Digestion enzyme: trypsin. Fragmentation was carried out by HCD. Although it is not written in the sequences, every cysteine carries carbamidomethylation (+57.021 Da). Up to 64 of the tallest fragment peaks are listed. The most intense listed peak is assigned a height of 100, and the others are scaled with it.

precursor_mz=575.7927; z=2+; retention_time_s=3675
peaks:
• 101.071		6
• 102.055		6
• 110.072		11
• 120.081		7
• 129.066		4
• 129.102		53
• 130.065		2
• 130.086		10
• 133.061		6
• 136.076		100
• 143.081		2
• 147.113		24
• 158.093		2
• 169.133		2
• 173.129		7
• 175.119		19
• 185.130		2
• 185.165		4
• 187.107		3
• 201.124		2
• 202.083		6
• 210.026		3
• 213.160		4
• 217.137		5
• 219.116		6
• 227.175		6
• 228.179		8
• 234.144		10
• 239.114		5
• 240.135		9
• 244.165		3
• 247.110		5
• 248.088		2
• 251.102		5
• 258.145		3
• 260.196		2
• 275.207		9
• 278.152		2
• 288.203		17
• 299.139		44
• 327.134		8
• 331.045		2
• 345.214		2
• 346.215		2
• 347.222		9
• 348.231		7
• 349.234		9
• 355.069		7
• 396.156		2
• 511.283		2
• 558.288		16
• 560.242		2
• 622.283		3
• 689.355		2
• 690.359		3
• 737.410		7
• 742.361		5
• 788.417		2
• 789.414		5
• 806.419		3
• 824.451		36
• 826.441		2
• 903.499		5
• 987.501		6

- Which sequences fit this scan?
  YYSYGLEKK [firm, 99%]

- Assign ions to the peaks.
  136.076: imm(Y), 129.102: y_1-H2O, 299.139: a_2, 824.451: y_7, 147.113: y_1, 130.086: y_1-NH3, 240.135: int. EK-H2O, 275.207: y_2, 327.134: b_2, 737.410: y_6, 102.055: imm(E), 987.501: y_8, 251.102: int. YS, 258.145: int. EK, 396.156: b_3-H2O

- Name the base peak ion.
  The ion at m/z 136.076 is imm(Y), corresponding to the immonium ion of tyrosine.

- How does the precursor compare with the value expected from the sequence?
  m/z (calc) = 575.7926; error = +0.2 ppm.

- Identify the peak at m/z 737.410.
  That peak, m/z 737.410, is y_6: the last 6 residues (YGLEKK), charge 1+.

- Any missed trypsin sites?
  Number missed: 1, directly after K8.